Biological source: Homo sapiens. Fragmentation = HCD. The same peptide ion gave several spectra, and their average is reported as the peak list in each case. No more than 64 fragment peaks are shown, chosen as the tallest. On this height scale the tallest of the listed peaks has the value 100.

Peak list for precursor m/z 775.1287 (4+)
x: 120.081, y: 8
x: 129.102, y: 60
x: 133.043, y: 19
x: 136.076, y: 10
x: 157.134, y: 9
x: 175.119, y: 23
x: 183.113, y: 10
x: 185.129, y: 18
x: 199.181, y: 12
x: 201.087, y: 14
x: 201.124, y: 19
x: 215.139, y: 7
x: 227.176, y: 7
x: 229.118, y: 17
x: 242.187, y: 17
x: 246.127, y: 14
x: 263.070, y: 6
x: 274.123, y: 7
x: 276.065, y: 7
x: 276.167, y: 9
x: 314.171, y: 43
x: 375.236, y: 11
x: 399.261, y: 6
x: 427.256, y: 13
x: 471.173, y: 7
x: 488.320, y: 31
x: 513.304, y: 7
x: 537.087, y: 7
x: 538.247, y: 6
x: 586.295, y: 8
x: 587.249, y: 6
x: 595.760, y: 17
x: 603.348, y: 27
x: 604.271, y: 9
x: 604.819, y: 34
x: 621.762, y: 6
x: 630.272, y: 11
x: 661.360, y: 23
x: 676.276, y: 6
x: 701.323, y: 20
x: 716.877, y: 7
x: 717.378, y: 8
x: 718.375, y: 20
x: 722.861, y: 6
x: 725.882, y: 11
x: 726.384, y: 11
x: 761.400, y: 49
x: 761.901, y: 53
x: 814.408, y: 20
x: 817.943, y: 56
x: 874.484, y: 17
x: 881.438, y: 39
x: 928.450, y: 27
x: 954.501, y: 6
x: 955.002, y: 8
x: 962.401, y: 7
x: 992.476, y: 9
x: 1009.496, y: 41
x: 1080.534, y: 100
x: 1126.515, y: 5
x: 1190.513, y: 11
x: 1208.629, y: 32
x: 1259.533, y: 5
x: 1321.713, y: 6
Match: LDNSRDLNM[Oxidation]DC[Carbamidomethyl]IIAEIKAQYDDIVTR [firm]
PTMs: oxidation on M9 and carbamidomethylation on C11; Monoisotopic mass: 3096.4856 Da; Share of listed intensity explained: 86%; Residues whose order the peaks leave open: L1-D2, N3-R5
Ion assignments: 133.043 Imm-C(cam); 136.076 Imm-Y; 157.134 int IA-CO; 175.119 y1; 185.129 int IA; 199.181 int II-CO; 201.087 int AE; 201.124 a2; 227.176 int II; 229.118 b2; 242.187 int IK; 246.127 int C[Carbamidomethyl]I-CO; 263.070 int M[Oxidation]D; 274.123 int C[Carbamidomethyl]I; 276.065 int DC[Carbamidomethyl]; 276.167 y2; 314.171 int IAE; 375.236 y3; 427.256 int IIAE; 488.320 y4; 538.247 b9^2; 586.295 b5; 587.249 b10-NH3^2; 595.760 b10^2; 603.348 y5; 604.819 y10^2; 661.360 y11^2; 701.323 b6; 716.877 y12-H2O^2; 717.378 y12-H2O^2 M+1; 718.375 y6; 725.882 y12^2; 726.384 y12^2 M+1; 761.400 y13^2; 761.901 y13^2 M+1; 814.408 b7; 817.943 y14^2; 874.484 y15^2; 881.438 y7; 928.450 b8; 954.501 y16^2; 955.002 y16^2 M+1; 992.476 y8-NH3; 1009.496 y8; 1080.534 y9; 1126.515 b10-CH4SO; 1190.513 b10; 1208.629 y10; 1321.713 y11